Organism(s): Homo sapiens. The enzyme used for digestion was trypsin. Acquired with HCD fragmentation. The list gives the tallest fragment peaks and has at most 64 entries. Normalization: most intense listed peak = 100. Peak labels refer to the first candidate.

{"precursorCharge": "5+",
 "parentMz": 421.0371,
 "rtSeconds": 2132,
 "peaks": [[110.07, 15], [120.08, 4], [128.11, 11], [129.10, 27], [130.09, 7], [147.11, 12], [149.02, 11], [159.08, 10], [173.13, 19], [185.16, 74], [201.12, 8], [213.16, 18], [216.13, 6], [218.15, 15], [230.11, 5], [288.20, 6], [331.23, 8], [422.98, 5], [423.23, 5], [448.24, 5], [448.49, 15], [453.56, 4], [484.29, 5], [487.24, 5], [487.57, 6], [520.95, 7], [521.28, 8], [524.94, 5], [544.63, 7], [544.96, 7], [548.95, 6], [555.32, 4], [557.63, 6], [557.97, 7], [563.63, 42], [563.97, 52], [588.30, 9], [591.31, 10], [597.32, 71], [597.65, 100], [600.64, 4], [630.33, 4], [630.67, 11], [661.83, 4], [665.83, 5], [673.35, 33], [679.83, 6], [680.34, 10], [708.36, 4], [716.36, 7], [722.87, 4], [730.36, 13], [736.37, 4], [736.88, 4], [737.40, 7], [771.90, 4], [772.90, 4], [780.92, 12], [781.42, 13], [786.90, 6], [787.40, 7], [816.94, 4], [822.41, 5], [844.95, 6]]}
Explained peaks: y1 +K at 147.11, y2 +A at 218.15, y3 +L at 331.23, y10++ at 588.30, y12++ +GI at 673.35, y13++ +K at 737.40, y14++ +S at 780.92, y14+++ at 520.95, y15+++ +A at 544.63, y16++ +G at 844.95, y16+++ at 563.63, y17+++ +T at 597.32, y18+++ +V at 630.33, b2 +VI at 213.16, y1-H2O at 129.10, y1-NH3 at 130.09, y2-NH3 at 201.12, a2 at 185.16, int. TG at 159.08, int. SK at 216.13, int. TGA at 230.11, H immonium at 110.07, y14+++ isotope at 521.28, y15+++ isotope at 544.96, y16+++ isotope at 563.97, y17+++ isotope at 597.65, y14++ isotope at 781.42
Candidates:
1. VIVTGASKGIGREMAYHLAK (high, 99%)
Modified residues: none
Elemental formula: C93H157N27O26S
Intensity explained: 70%
Cleavages seen: 11 of 19
Source protein: 11-beta-hydroxysteroid dehydrogenase 1 (HSD11B1, P28845)
Species: Homo sapiens
Residues whose order the peaks leave open: V1-I2, G9-I10, G11-H17